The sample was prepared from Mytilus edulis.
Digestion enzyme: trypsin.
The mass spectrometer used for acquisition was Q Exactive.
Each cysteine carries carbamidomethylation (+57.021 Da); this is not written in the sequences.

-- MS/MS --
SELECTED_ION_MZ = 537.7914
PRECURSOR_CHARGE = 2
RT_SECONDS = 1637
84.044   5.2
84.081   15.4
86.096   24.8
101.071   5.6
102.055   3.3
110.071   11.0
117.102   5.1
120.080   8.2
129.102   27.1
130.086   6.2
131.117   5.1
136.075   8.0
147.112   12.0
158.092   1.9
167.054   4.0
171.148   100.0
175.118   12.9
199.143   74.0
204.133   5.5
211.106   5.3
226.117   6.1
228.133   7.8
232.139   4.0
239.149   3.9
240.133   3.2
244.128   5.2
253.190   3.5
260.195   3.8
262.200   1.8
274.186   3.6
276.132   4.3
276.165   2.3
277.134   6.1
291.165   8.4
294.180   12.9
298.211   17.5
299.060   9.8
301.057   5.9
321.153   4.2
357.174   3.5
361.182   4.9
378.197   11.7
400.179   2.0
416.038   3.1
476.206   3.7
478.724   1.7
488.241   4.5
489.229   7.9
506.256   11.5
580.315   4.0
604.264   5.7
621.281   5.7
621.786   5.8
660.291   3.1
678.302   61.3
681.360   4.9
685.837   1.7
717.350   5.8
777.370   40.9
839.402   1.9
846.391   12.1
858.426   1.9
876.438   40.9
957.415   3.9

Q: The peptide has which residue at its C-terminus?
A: The residue is lysine (K).

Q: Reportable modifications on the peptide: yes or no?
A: No.

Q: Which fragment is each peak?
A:
y1 147.112
y2 204.133
y3 291.165
y4 378.197
y5 506.256
y6 621.281
y7 678.302
y8 777.370
y9 876.438
b2 199.143
b3 298.211
y1-H2O 129.102
y1-NH3 130.086
y5-H2O 488.241
y5-NH3 489.229
y7-H2O 660.291
y9-H2O 858.426
a2 171.148
internal VGDQ 400.179
immonium Q-NH3 84.044
immonium K-NH3 84.081
immonium Q 101.071

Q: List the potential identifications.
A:
1) VVVVGDQSSGK - 0.99

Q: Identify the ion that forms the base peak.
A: The peak at m/z 171.148 belongs to a2, i.e. the first 2 residues (VV), charge 1+, minus CO.

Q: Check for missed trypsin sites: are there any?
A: Missed cleavages: none.